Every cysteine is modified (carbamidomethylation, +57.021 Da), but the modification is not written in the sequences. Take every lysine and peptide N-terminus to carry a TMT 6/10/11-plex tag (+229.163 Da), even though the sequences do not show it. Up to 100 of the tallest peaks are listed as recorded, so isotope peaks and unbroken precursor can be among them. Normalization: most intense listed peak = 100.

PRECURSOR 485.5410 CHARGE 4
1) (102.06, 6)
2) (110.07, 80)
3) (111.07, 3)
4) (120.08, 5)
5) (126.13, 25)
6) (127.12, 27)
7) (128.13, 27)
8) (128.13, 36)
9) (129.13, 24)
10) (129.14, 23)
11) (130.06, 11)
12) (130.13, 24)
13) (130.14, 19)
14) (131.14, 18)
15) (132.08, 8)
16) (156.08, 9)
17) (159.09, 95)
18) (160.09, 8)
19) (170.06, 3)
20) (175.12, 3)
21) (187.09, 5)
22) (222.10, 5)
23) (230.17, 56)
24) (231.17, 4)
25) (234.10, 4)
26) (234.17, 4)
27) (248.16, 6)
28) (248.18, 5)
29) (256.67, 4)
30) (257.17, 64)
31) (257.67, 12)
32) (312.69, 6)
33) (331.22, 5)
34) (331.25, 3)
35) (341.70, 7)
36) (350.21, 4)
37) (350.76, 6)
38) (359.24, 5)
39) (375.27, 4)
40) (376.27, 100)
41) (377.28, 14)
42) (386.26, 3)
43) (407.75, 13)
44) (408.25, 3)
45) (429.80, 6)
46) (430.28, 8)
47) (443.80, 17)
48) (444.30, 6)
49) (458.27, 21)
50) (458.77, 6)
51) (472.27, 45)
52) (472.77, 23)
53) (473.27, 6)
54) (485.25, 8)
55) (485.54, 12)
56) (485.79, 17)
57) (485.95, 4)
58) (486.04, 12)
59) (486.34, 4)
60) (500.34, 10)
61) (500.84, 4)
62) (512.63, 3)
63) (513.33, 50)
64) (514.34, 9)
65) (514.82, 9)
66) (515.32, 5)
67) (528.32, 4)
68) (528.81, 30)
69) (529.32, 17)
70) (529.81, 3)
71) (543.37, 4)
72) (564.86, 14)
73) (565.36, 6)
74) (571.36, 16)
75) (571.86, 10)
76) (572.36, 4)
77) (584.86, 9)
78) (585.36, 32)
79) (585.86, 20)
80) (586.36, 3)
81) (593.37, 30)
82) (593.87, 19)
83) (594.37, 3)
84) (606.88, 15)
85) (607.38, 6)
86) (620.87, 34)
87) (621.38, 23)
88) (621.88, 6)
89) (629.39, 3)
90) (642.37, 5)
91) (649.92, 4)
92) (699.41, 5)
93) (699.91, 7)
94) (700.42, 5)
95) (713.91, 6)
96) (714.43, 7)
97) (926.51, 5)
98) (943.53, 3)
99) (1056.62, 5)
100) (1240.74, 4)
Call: TVLRDEIIAWHK
Conf.: 0.99
PTMs: only the fixed ones
Monoisotopic mass: 1938.1457 Da
Mass error: -5.5 ppm
Cleavages seen: 10 of 11
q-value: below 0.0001
Source protein: Transformation/transcription domain-associated protein (Trrap, Q80YV3)
Protein's organism: Mus musculus
Neutral mass: 1938.135 Da
Interpreted peaks: y1 at 376.27, y2 at 513.33, y2^2 at 257.17, y3 at 699.41, y3^2 at 350.21, b1 at 331.22, b2 at 430.28, b3 at 543.37, b5^2 at 407.75, b6 at 943.53, b6^2 at 472.27, b7 at 1056.62, b7^2 at 528.81, b8^2 at 585.36, b9 at 1240.74, b9^2 at 620.87, b10^2 at 713.91, y1-NH3 at 359.24, y3-NH3^2 at 341.70, b6-NH3 at 926.51, p^4 at 485.54, imm(E) at 102.06, imm(H) at 110.07, imm(W) at 159.09, tag ion at 230.17, tag reporter at 126.13, tag reporter at 127.12, tag reporter at 128.13, tag reporter at 128.13, tag reporter at 129.13, tag reporter at 129.14, tag reporter at 130.13, tag reporter at 130.14, tag reporter at 131.14, imm(H) 13C at 111.07, imm(W) 13C at 160.09, tag ion 13C at 231.17, y2^2 13C at 257.67, y1 13C at 377.28, b5^2 13C at 408.25, b6^2 13C at 472.77, b6^2 13C2 at 473.27, p^4 13C at 485.79, p^4 13C2 at 486.04, y2 13C at 514.34, b7^2 13C at 529.32, b7^2 13C2 at 529.81, b8^2 13C at 585.86, b8^2 13C2 at 586.36, b9^2 13C at 621.38, b9^2 13C2 at 621.88

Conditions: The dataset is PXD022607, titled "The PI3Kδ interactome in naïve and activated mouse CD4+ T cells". Sample species: Mus musculus. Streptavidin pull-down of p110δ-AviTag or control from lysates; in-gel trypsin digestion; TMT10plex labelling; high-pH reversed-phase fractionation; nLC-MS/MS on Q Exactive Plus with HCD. Recorded for this sample: material: CD4+ T cell blasts; extract: streptavidin affinity purification; mixed: p110δ-AviTag vs control pull-down, unstimulated vs TCR-stimulated. Enzyme used for proteolysis: trypsin. The instrument in this experiment was Q Exactive Plus; ions were fragmented by HCD.